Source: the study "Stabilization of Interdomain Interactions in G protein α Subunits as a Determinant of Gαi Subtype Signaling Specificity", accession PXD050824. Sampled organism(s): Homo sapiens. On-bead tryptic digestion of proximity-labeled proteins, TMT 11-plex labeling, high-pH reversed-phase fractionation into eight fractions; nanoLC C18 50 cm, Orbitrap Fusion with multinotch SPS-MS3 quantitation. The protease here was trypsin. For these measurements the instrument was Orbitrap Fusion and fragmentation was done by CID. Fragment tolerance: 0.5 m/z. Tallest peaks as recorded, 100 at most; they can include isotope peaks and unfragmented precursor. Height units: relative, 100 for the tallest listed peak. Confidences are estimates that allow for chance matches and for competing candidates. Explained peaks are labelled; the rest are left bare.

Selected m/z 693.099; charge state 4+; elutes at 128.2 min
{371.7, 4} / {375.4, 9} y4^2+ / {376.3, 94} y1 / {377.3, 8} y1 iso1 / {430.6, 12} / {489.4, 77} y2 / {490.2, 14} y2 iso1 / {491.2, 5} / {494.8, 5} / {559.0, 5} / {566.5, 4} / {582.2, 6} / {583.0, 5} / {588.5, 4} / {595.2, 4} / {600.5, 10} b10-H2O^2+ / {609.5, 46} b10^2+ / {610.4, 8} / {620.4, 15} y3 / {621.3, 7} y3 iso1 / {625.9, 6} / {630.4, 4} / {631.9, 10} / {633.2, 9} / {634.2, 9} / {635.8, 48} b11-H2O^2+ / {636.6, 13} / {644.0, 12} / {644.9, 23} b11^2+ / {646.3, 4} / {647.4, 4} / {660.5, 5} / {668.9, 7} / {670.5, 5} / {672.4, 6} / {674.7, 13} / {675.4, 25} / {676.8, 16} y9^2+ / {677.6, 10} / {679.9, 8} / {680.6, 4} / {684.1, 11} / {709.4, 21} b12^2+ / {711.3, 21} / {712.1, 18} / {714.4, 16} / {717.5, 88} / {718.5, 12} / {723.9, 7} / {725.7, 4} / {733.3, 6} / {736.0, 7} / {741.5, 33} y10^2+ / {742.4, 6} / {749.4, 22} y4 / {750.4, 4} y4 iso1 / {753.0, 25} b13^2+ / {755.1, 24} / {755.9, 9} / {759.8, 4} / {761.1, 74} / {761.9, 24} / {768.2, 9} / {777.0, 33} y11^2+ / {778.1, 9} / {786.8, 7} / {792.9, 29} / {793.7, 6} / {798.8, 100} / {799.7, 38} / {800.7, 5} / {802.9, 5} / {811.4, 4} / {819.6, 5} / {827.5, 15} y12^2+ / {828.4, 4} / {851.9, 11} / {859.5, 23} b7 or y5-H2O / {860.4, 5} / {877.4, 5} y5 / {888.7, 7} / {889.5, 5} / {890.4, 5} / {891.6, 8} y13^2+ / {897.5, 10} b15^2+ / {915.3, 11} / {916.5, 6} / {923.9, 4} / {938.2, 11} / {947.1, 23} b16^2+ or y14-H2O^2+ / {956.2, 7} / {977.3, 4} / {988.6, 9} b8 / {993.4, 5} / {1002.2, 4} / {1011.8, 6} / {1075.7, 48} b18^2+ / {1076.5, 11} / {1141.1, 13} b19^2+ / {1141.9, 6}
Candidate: (+229.16)-ATEASAVEQTAESC(+57.02)EVQEMLK(+229.16), probability 99%
Modified residues: a TMT 6/10/11-plex tag on the N-terminus, carbamidomethylation on C14 and a TMT 6/10/11-plex tag on K21; Calculated mass: 2768.3614 Da; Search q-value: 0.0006